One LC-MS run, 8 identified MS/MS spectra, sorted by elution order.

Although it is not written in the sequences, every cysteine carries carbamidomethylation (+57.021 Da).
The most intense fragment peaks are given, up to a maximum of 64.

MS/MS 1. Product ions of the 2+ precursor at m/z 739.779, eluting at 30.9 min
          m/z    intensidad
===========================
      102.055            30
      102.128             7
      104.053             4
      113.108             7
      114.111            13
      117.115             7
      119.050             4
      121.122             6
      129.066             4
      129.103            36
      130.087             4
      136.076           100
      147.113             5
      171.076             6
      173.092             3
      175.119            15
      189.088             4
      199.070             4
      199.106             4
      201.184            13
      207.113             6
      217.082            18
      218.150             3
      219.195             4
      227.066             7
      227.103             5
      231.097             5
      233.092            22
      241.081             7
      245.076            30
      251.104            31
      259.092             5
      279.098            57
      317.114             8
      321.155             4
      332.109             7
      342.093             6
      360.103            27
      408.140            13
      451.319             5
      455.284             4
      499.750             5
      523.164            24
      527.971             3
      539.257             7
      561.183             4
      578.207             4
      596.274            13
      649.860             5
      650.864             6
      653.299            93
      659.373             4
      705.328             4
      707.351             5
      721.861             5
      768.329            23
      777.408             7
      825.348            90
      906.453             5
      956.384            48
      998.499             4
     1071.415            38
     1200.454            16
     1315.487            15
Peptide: YDEDMGDGGGGSYR
Confidence in the match: very high, 99%
Monoisotopic mass: 1477.5416 Da; Protein: Zinc finger CCCH domain-containing protein 4 (ZC3H4, Q9UPT8); Residues: 364-377; Precursor neutral mass: 1477.543 Da; Stretches of unproven order: G10-Y13
Assigned peaks: 102.055 immonium E | 104.053 immonium M | 136.076 immonium Y | 175.119 y1 | 217.082 int(DE-CO) | 227.066 int(DE-H2O) | 245.076 int(DE) | 251.104 a2 | 279.098 b2 | 321.155 y2-NH3 | 342.093 int(DED-H2O) | 360.103 int(DED) | 408.140 b3 | 523.164 b4 | 539.257 y5 | 596.274 y6 | 653.299 y7 | 768.329 y8 | 825.348 y9 | 956.384 y10 | 1071.415 y11 | 1200.454 y12 | 1315.487 y13

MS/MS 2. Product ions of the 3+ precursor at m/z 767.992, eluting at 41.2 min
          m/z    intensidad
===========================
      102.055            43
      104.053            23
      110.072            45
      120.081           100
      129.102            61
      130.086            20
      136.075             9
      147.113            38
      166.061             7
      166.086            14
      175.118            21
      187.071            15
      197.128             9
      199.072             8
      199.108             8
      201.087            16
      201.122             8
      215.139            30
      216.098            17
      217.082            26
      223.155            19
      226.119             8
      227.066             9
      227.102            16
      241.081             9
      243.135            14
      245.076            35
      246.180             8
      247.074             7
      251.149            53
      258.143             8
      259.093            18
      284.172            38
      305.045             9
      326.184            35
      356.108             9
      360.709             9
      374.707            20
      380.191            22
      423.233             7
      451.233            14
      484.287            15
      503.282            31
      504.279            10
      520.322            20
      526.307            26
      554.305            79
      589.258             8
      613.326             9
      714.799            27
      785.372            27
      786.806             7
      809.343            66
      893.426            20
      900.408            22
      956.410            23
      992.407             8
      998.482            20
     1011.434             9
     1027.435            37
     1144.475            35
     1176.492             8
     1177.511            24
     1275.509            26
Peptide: LHEAGGEDFAMDEDGDESIHK
Confidence in the match: very high, 99%
Monoisotopic mass: 2300.9492 Da; Protein: RNA-binding protein 8A (RBM8A, Q9Y5S9); Residues: 7-27; Precursor neutral mass: 2300.954 Da; Stretches of unproven order: L1-H2, G5-D8, D12-E13, G15-D16, S18-I19
Assigned peaks: 102.055 immonium E | 104.053 immonium M | 110.072 immonium H | 120.081 immonium F | 129.102 y1-H2O | 130.086 y1-NH3 | 147.113 y1 | 187.071 int(GE) | 199.072 int(ES-H2O) | 201.087 int(EA) | 201.122 int(SI) | 217.082 int(ES) | 223.155 a2 | 226.119 b4^2 | 227.066 int(ED-H2O) | 245.076 int(ED) | 247.074 int(MD) | 251.149 b2 | 284.172 y2 | 380.191 b3 | 423.233 a4 | 451.233 b4 | 484.287 y4 | 613.326 y5 | 785.372 y7 | 809.343 b8 | 900.408 y8 | 956.410 b9 | 1011.434 y9-H2O | 1027.435 b10 | 1144.475 y10 | 1275.509 y11

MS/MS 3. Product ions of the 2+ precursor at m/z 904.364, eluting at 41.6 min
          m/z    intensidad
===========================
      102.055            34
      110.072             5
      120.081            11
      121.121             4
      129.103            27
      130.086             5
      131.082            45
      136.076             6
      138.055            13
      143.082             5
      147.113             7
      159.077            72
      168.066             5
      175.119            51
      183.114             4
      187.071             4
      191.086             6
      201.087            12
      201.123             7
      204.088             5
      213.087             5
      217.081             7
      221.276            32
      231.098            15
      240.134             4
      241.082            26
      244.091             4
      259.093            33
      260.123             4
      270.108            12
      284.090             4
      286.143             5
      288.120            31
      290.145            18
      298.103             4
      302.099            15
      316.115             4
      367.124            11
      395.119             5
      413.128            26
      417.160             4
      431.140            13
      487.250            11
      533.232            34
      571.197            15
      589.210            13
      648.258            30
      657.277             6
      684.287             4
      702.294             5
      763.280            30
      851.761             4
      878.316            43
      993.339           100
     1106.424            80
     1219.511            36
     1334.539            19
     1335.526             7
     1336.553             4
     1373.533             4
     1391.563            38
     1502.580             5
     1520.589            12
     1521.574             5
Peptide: SAEEGDLLDDDDNEDR
Confidence in the match: very high, 99%
Monoisotopic mass: 1806.7028 Da; Protein: Heterogeneous nuclear ribonucleoproteins C1/C2 (HNRNPC, P07910); Residues: 260-275; Precursor neutral mass: 1806.713 Da; Stretches of unproven order: S1-A2, N13-E14
Assigned peaks: 102.055 immonium E | 131.082 a2 | 159.077 b2 | 175.119 y1 | 187.071 int(EG) | 201.087 int(AE) | 231.098 int(EE-CO) | 241.082 int(EE-H2O) | 244.091 int(NE) | 259.093 int(EE) | 260.123 a3 | 270.108 b3-H2O | 284.090 int(EGD-H2O) | 286.143 int(GDL) | 288.120 b3 | 290.145 y2 | 298.103 int(EEG-H2O) | 302.099 int(EGD) | 316.115 int(EEG) | 417.160 b4 | 431.140 int(EEGD) | 533.232 y4 | 571.197 b6-H2O | 589.210 b6 | 648.258 y5 | 684.287 b7-H2O | 702.294 b7 | 763.280 y6 | 878.316 y7 | 993.339 y8 | 1106.424 y9 | 1219.511 y10 | 1334.539 y11 | 1373.533 y12-H2O | 1391.563 y12 | 1502.580 y13-H2O | 1520.589 y13

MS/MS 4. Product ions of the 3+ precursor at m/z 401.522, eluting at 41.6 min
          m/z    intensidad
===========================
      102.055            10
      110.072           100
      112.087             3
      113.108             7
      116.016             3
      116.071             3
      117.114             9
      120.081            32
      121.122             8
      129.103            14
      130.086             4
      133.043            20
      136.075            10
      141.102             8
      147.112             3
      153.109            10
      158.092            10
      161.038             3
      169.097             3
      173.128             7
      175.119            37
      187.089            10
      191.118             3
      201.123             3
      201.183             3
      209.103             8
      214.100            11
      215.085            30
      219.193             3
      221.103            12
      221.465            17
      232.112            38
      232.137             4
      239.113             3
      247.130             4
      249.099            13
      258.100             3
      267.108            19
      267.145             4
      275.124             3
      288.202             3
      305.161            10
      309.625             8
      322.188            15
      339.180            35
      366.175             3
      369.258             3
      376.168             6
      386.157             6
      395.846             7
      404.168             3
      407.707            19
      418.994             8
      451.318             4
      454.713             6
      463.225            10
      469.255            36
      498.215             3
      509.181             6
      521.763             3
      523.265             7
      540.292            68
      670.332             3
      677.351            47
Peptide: CVEHHAFFR
Confidence in the match: very high, 99%
Monoisotopic mass: 1201.5451 Da; Protein: FERM, ARHGEF and pleckstrin domain-containing protein 1 (FARP1, Q9Y4F1); Residues: 309-317; Precursor neutral mass: 1201.544 Da; Stretches of unproven order: V2-E3
Assigned peaks: 102.055 immonium E | 110.072 immonium H | 112.087 immonium R-NH3 | 120.081 immonium F | 133.043 a1 | 158.092 y1-NH3 | 175.119 y1 | 209.103 int(HA) | 232.112 a2 | 239.113 int(EH-CO) | 247.130 int(HH-CO) | 249.099 int(EH-H2O) | 267.108 int(EH) | 275.124 int(HH) | 305.161 y2-NH3 | 322.188 y2 | 339.180 y5^2 | 366.175 int(VEH) | 386.157 int(EHH-H2O) | 395.846 precursor-NH3^3 | 404.168 int(EHH) | 407.707 y6^2 | 463.225 y7-H2O^2 | 469.255 y3 | 521.763 y8^2 | 523.265 y4-NH3 | 540.292 y4 | 677.351 y5

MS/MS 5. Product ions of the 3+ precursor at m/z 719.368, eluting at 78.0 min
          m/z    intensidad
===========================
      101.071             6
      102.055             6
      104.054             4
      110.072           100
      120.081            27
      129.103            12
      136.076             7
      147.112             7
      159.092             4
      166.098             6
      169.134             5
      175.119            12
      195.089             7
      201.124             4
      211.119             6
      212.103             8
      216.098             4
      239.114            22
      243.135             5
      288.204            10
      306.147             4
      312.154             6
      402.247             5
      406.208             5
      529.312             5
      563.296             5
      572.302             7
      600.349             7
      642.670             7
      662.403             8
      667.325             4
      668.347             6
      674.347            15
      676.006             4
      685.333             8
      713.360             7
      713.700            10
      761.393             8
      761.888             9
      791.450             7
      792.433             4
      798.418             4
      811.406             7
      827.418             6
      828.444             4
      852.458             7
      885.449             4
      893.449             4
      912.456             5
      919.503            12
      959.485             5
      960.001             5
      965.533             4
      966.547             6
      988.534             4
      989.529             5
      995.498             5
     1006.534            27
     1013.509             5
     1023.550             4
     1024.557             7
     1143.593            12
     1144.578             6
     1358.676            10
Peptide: HTGFLEISQHSQEFINRL
Confidence in the match: very high, 99%
Monoisotopic mass: 2155.0811 Da; Protein: tRNA methyltransferase 10 homolog C (TRMT10C, Q7L0Y3); Residues: 381-398; Precursor neutral mass: 2155.082 Da; Stretches of unproven order: H1-T2, G3-E6, F14-I15, R17-L18
Assigned peaks: 101.071 immonium Q | 102.055 immonium E | 110.072 immonium H | 120.081 immonium F | 201.124 int(IS) | 211.119 a2 | 216.098 int(SQ) | 239.114 b2 | 243.135 int(LE) | 288.204 y2 | 306.147 int(TGF) | 402.247 y3 | 563.296 y9-H2O^2 | 572.302 y9^2 | 662.403 y5 | 667.325 b6-H2O | 685.333 b6 | 713.360 precursor-H2O^3 | 713.700 precursor-NH3^3 | 791.450 y6 | 798.418 b7 | 885.449 b8 | 919.503 y7 | 995.498 b9-H2O | 1006.534 y8 | 1013.509 b9 | 1143.593 y9 | 1358.676 y11

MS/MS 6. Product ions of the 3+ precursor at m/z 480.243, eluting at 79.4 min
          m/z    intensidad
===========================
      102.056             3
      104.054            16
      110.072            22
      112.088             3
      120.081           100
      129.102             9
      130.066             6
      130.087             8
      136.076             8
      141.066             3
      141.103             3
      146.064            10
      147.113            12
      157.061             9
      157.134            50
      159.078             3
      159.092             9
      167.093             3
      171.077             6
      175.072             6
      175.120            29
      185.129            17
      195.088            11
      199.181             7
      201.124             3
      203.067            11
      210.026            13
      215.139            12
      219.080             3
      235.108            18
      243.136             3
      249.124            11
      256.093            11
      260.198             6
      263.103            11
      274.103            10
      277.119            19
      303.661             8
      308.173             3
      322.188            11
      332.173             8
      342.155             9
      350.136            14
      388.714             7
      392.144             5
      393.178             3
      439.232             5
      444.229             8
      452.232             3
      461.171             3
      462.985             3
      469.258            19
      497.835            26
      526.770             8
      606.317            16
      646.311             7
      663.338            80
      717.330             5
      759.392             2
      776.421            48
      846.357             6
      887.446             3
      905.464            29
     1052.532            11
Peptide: LASDFEIGHFFR
Confidence in the match: very high, 99%
Monoisotopic mass: 1437.7041 Da; Protein: Nucleosome assembly protein 1-like 4 (NAP1L4, Q99733); Residues: 313-324; Precursor neutral mass: 1437.707 Da; Stretches of unproven order: L1-A2, S3-D4
Assigned peaks: 102.056 immonium E | 110.072 immonium H | 112.088 immonium R-NH3 | 120.081 immonium F | 141.066 int(AS-H2O) | 157.134 a2 | 159.078 int(AS) | 167.093 int(GH-CO) | 175.072 int(SD-CO) | 175.120 y1 | 185.129 b2 | 195.088 int(GH) | 203.067 int(SD) | 215.139 int(EI-CO) | 235.108 int(DF-CO) | 243.136 int(EI) | 249.124 int(FE-CO) | 256.093 int(ASD-H2O) | 263.103 int(DF) | 274.103 int(ASD) | 277.119 int(FE) | 303.661 y4^2 | 308.173 int(IGH) | 322.188 y2 | 332.173 y5^2 | 342.155 int(GHF) | 350.136 int(SDF) | 388.714 y6^2 | 392.144 int(DFE) | 444.229 y7-H2O^2 | 452.232 y3-NH3 | 469.258 y3 | 526.770 y8^2 | 606.317 y4 | 646.311 y5-NH3 | 663.338 y5 | 759.392 y6-NH3 | 776.421 y6 | 887.446 y7-H2O | 905.464 y7 | 1052.532 y8

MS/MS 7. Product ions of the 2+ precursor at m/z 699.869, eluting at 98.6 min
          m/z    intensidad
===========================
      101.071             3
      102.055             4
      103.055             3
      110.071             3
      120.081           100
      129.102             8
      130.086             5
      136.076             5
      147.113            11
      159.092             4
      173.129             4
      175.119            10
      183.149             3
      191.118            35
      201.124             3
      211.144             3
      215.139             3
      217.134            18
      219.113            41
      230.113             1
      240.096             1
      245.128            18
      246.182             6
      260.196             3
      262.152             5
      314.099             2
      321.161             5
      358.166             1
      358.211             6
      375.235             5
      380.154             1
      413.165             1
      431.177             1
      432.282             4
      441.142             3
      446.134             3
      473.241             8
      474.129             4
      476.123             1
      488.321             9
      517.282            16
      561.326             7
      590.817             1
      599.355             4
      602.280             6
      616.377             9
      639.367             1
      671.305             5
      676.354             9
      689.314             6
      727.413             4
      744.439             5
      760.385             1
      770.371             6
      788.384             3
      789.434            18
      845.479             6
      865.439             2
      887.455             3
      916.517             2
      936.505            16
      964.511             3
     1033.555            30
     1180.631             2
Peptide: FAFPFLDESVVK
Confidence in the match: very high, 99%
Monoisotopic mass: 1397.7231 Da; Protein: Flavin-containing monooxygenase 1 (FMO1, Q01740); Residues: 333-344; Precursor neutral mass: 1397.723 Da; Stretches of unproven order: F1-A2, S9-V10
Assigned peaks: 102.055 immonium E | 120.081 immonium F | 129.102 y1-H2O | 130.086 y1-NH3 | 147.113 y1 | 191.118 a2 | 217.134 int(FP-CO) | 219.113 b2 | 245.128 int(FP) | 246.182 y2 | 358.211 int(PFL) | 431.177 int(DESV) | 432.282 y4 | 473.241 int(PFLD) | 517.282 y9^2 | 561.326 y5 | 590.817 y10^2 | 602.280 int(PFLDE) | 676.354 y6 | 689.314 int(PFLDES) | 789.434 y7 | 936.505 y8 | 1033.555 y9 | 1180.631 y10

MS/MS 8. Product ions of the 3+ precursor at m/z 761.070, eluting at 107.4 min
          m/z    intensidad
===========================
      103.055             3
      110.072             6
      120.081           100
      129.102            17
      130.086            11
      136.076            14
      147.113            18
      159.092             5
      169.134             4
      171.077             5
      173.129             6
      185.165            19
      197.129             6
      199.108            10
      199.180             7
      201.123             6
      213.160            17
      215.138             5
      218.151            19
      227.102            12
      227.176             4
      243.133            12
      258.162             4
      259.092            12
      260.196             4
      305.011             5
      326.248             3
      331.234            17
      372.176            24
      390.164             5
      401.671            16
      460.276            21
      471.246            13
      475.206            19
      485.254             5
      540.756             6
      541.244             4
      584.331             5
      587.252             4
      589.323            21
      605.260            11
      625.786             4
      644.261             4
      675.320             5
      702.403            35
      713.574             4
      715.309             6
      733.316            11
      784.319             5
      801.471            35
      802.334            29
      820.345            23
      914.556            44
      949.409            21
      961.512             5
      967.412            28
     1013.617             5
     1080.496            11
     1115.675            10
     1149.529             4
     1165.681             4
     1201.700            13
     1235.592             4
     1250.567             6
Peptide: PEYGGTGASFLSTVLVIEELAK
Confidence in the match: very high, 99%
Monoisotopic mass: 2280.1889 Da; Protein: Short/branched chain specific acyl-CoA dehydrogenase, mitochondrial (ACADSB, P45954); Residues: 109-130; Precursor neutral mass: 2280.188 Da; Stretches of unproven order: P1-E2, G4-T6, G7-A8, S12-T13
Assigned peaks: 120.081 immonium F | 129.102 y1-H2O | 130.086 y1-NH3 | 136.076 immonium Y | 147.113 y1 | 185.165 int(VL-CO) | 199.108 a2 | 201.123 y2-NH3 | 213.160 int(VL) | 215.138 int(IE-CO) | 218.151 y2 | 227.102 b2 | 243.133 int(IE) | 259.092 int(EE) | 331.234 y3 | 372.176 int(IEE) | 390.164 b3 | 460.276 y4 | 471.246 int(VIEE) | 587.252 b6-H2O | 589.323 y5 | 605.260 b6 | 644.261 b7-H2O | 702.403 y6 | 715.309 b8-H2O | 733.316 b8 | 801.471 y7 | 802.334 b9-H2O | 820.345 b9 | 914.556 y8 | 949.409 b10-H2O | 967.412 b10 | 1013.617 y9 | 1080.496 b11 | 1149.529 b12-H2O | 1201.700 y11 | 1250.567 b13-H2O

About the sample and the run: Origin (species): Homo sapiens. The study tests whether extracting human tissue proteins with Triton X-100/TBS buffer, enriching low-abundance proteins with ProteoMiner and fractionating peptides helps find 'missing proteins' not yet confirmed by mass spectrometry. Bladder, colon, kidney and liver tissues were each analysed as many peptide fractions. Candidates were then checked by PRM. Sample details: material: kidney tissue; method: LC-MS/MS, Q Exactive HF. Ions fragmented via HCD.